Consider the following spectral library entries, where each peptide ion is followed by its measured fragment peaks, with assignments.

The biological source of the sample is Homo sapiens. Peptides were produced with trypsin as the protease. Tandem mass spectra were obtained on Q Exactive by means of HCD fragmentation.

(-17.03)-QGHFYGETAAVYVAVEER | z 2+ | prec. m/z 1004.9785
```
1) m/z 164.74, h 105
2) m/z 166.99, h 88
3) m/z 182.79, h 106
4) m/z 183.48, h 125
5) m/z 276.48, h 103
6) m/z 295.79, h 101
7) m/z 304.16, h 117, label y2
8) m/z 306.12, h 221, label b3
9) m/z 306.17, h 115
10) m/z 327.27, h 124
11) m/z 349.71, h 108
12) m/z 350.14, h 148, label YGE internal
13) m/z 406.13, h 219
14) m/z 425.19, h 132, label a4
15) m/z 449.20, h 132
16) m/z 453.19, h 643, label b4
17) m/z 498.29, h 254
18) m/z 532.28, h 143, label y4
19) m/z 534.29, h 244
20) m/z 562.29, h 999
21) m/z 603.31, h 239, label y5
22) m/z 616.25, h 457, label b5
23) m/z 661.36, h 759
24) m/z 673.27, h 198, label b6
25) m/z 725.35, h 158
26) m/z 780.40, h 160
27) m/z 840.39, h 136
28) m/z 865.44, h 469, label y7
29) m/z 869.27, h 118
30) m/z 918.47, h 129
31) m/z 1045.44, h 183, label b10
32) m/z 1145.52, h 154
33) m/z 1207.63, h 217, label y11
34) m/z 1393.69, h 487, label y13
35) m/z 1394.68, h 505, label y13 M+1
```
Confidence: 99%

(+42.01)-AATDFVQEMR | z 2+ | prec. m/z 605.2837
```
1) m/z 104.05, h 669, label M immonium
2) m/z 110.07, h 161
3) m/z 120.08, h 839, label F immonium
4) m/z 129.10, h 895
5) m/z 147.11, h 213
6) m/z 175.12, h 237, label y1
7) m/z 178.05, h 617
8) m/z 185.09, h 803, label b2
9) m/z 207.06, h 238
10) m/z 210.03, h 561
11) m/z 234.02, h 144
12) m/z 237.13, h 127
13) m/z 240.13, h 172
14) m/z 268.13, h 199, label b3-H2O
15) m/z 270.11, h 175, label ATD-H2O internal
16) m/z 275.21, h 164
17) m/z 277.99, h 122
18) m/z 286.14, h 205, label b3
19) m/z 288.12, h 180, label ATD internal
20) m/z 306.16, h 224, label y2
21) m/z 311.13, h 561
22) m/z 383.16, h 538, label b4-H2O
23) m/z 401.17, h 254, label b4
24) m/z 402.14, h 217
25) m/z 403.00, h 156
26) m/z 488.11, h 172
27) m/z 504.83, h 187
28) m/z 505.33, h 223
29) m/z 539.76, h 131, label y9-H2O²⁺
30) m/z 546.24, h 125, label y4-NH3
31) m/z 563.26, h 971, label y4
32) m/z 585.37, h 737
33) m/z 631.32, h 151
34) m/z 662.33, h 920, label y5
35) m/z 704.35, h 149
36) m/z 790.39, h 494
37) m/z 809.39, h 941, label y6
38) m/z 841.90, h 679
39) m/z 924.43, h 999, label y7
40) m/z 1025.46, h 413, label y8
```
Confidence: 99%

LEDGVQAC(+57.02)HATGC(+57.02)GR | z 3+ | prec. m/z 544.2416
```
1) m/z 102.06, h 107, label E immonium
2) m/z 122.08, h 113
3) m/z 129.10, h 50
4) m/z 175.11, h 35
5) m/z 215.14, h 795, label a2
6) m/z 243.13, h 379, label b2
7) m/z 358.16, h 36, label b3
8) m/z 379.67, h 48, label y7²⁺
9) m/z 383.01, h 132
10) m/z 427.99, h 33
11) m/z 429.99, h 37
12) m/z 441.98, h 38
13) m/z 443.04, h 190
14) m/z 444.03, h 576
15) m/z 444.96, h 35
16) m/z 445.12, h 146
17) m/z 445.69, h 119
18) m/z 446.01, h 129
19) m/z 449.19, h 107, label y4
20) m/z 459.99, h 65
21) m/z 481.97, h 199
22) m/z 495.21, h 140, label y9²⁺
23) m/z 496.95, h 51
24) m/z 534.46, h 40
25) m/z 542.30, h 42
26) m/z 550.23, h 250, label y5
27) m/z 550.72, h 176, label y10-NH3²⁺
28) m/z 559.24, h 236, label y10²⁺
29) m/z 609.77, h 34
30) m/z 621.28, h 129, label y6
31) m/z 637.28, h 243, label y12²⁺
32) m/z 685.78, h 59, label y13-H2O²⁺
33) m/z 686.28, h 58, label y13-NH3²⁺
34) m/z 694.79, h 999, label y13²⁺
35) m/z 750.31, h 147, label y14-H2O²⁺
36) m/z 758.33, h 114, label y7
37) m/z 759.32, h 266, label y14²⁺
38) m/z 918.36, h 128, label y8
39) m/z 989.40, h 119, label y9
40) m/z 1117.46, h 47, label y10
```
Confidence: 99%